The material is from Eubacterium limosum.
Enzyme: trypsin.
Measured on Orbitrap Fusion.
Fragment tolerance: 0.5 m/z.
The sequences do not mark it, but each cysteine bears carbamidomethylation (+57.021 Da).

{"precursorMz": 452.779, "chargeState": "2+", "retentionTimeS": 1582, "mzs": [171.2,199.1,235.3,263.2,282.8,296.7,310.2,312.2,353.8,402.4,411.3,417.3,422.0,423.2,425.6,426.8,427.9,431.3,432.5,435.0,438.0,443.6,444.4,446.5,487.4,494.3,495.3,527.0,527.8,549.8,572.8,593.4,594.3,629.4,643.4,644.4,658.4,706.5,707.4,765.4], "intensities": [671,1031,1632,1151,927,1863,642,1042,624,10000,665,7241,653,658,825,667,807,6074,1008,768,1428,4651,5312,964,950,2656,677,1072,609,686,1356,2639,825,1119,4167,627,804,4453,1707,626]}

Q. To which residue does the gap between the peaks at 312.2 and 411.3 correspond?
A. The step is 99.1; valine (V) has residue mass 99.1 and matches it.

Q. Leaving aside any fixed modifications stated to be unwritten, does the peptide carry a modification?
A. No, nothing to report.

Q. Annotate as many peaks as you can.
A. 171.2 a2, 199.1 b2, 310.2 y2, 312.2 b3, 353.8 y6++, 402.4 y7++, 411.3 b4, 423.2 y3, 443.6 parent-H2O++, 494.3 y4, 495.3 y4 iso1, 593.4 y5, 594.3 y5 iso1, 706.5 y6, 707.4 y6 iso1

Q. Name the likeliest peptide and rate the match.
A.
  TPLVALYK [0.99]

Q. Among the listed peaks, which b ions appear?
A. b2, b3 and b4.